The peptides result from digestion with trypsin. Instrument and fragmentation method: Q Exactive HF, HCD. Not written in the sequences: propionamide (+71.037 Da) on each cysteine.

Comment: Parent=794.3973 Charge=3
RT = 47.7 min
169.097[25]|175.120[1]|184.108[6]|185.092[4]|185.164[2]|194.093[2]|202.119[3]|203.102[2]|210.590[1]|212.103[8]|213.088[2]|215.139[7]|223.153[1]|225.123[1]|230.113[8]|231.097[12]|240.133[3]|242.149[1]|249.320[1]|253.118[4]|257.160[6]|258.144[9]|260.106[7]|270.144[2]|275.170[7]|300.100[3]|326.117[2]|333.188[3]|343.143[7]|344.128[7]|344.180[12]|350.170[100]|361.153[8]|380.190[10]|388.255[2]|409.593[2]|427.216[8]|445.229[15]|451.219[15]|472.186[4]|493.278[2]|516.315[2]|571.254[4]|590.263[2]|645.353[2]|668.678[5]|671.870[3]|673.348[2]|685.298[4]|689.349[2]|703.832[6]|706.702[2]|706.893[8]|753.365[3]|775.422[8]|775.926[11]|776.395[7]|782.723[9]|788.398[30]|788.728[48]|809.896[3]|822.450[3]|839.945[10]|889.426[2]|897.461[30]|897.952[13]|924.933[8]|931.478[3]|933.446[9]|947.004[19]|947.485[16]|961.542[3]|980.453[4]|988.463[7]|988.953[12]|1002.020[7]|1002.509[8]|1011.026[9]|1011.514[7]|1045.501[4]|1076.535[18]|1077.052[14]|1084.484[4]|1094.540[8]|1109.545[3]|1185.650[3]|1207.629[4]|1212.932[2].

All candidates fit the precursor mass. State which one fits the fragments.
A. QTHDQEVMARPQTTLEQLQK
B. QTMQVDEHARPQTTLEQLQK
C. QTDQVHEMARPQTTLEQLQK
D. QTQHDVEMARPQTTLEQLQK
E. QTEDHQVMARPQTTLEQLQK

Answer: B, QTMQVDEHARPQTTLEQLQK. The b and y ion matches total 9 for A, 15 for B, 9 for C, 9 for D and 9 for E.

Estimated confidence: 99%
Ion assignments: y2 = 275.170, y3 = 388.255, y4 = 516.315, y5 = 645.353, y10 = 1185.650, y12^2 = 706.893, y13^2 = 775.422, y14^2 = 839.945, y15^2 = 897.461, y16^2 = 947.004, y17^2 = 1011.026, y18^2 = 1076.535, b2 = 230.113, b3 = 361.153, b16^2 = 933.446, y2-H2O = 257.160, y2-NH3 = 258.144, y17-H2O^2 = 1002.020, y17-NH3^2 = 1002.509, b2-H2O = 212.103, b2-NH3 = 213.088, b3-H2O = 343.143, b3-NH3 = 344.128, b4-NH3 = 472.186, b5-NH3 = 571.254, b6-H2O = 685.298, b10-NH3^2 = 590.263, b16-NH3^2 = 924.933, b17-H2O^2 = 988.463, b17-NH3^2 = 988.953, b18-NH3^2 = 1045.501, b19-NH3^2 = 1109.545, a2 = 202.119, p-H2O^3 = 788.398, p-NH3^3 = 788.728, internal TT-H2O = 185.092, internal TT = 203.102, internal TL = 215.139, internal QL = 242.149, internal MQ = 260.106, internal TLE = 344.180, internal TTLE = 445.229, y13^2+i = 775.926